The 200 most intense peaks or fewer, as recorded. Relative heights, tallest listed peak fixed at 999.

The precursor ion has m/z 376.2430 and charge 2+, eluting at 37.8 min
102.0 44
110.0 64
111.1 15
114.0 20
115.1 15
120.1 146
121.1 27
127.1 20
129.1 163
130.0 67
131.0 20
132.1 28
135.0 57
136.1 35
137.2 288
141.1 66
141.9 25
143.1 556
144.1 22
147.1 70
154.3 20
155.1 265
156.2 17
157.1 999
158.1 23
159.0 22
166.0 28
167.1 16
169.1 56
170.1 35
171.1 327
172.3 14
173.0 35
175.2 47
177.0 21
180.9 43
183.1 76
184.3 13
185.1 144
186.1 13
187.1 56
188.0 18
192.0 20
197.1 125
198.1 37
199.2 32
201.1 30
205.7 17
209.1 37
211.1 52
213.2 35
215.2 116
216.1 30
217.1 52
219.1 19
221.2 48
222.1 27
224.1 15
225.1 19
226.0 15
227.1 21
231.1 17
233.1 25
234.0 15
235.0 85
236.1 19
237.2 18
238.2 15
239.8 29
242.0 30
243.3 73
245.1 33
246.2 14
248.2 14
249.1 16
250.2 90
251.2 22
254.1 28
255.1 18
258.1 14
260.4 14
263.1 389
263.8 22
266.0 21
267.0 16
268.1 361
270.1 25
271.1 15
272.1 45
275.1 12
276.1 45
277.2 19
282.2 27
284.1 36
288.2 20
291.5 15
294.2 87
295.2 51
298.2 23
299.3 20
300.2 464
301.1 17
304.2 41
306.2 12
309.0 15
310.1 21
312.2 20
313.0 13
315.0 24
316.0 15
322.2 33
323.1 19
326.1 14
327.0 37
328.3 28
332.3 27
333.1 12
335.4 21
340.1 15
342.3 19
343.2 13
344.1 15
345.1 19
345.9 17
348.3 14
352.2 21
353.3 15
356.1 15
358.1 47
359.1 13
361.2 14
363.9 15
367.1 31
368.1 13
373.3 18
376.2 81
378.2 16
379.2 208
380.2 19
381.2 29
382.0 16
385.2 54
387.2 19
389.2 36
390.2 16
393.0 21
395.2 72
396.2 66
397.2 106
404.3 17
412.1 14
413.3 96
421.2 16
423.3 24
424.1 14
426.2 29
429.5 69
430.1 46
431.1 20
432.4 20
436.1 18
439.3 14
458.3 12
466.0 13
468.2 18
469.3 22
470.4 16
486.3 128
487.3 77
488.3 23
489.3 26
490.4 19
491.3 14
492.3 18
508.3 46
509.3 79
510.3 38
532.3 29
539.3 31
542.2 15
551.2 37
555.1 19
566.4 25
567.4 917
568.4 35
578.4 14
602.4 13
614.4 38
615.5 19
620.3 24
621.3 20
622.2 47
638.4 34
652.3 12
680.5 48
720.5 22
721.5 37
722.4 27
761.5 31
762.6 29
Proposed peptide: AIGLEIK[Label:13C(6)15N(2)]
Confidence: secure
Calculated mass: 750.4731 Da | Mass error: -2.2 ppm | Explained intensity: 32% | Bond coverage: 6 of 6 | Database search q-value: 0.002 | Protein: DNA (cytosine-5)-methyltransferase 1 (DNMT1, P26358) | Location: 1587-1593 | Taxon: Homo sapiens | Residues whose order the peaks leave open: none
Matched peaks: 155.1 -> y1; 268.1 -> y2; 397.2 -> y3; 567.4 -> y5; 680.5 -> y6; 185.1 -> b2; 242.0 -> b3; 137.2 -> y1-H2O; 250.2 -> y2-H2O; 379.2 -> y3-H2O; 157.1 -> a2; 380.2 -> y3-H2O isotope; 568.4 -> y5 isotope

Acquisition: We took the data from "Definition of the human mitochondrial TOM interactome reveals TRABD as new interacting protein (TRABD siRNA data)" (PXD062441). Species of origin: Homo sapiens. Proteolysis: trypsin. The instrument in this experiment was Orbitrap Ascend; ions were fragmented by HCD. Expect fragment mass errors of up to 0.5 m/z.